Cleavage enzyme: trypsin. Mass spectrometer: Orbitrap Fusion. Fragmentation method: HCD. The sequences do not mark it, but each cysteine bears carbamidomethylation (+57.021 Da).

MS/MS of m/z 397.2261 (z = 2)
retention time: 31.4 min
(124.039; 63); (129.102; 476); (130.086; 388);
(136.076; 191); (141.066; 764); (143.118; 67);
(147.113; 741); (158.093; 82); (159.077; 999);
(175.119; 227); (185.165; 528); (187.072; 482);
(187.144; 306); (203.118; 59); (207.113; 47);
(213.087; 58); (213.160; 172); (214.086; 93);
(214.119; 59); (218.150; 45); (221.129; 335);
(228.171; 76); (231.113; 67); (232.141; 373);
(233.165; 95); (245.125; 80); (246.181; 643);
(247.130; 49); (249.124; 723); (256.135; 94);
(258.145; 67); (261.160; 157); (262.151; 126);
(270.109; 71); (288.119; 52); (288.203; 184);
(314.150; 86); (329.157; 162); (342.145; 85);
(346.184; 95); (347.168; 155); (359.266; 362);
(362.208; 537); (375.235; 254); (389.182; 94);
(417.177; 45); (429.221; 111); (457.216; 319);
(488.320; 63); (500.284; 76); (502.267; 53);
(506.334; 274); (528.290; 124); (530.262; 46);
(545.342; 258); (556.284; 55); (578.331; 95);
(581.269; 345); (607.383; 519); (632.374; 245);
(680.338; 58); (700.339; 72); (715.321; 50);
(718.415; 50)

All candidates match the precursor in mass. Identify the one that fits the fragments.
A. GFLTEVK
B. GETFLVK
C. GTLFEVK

Choice B (GETFLVK).

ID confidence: very high
Fragment matches:
* 147.113 = y1
* 246.181 = y2
* 359.266 = y3
* 506.334 = y4
* 607.383 = y5
* 187.072 = b2
* 288.119 = b3
* 129.102 = y1-18
* 130.086 = y1-17
* 228.171 = y2-18
* 718.415 = y6-18
* 270.109 = b3-18
* 417.177 = b4-18
* 530.262 = b5-18
* 159.077 = a2
* 362.208 = int. TFL
Probable co-eluting peptide: GRDQVSGLLSR [z=3] - y1 175.119, y2 262.151, b3 329.157, y3 375.235, b4 457.216, y4 488.320, y5 545.342, b5 556.284, y6 632.374, b7 700.339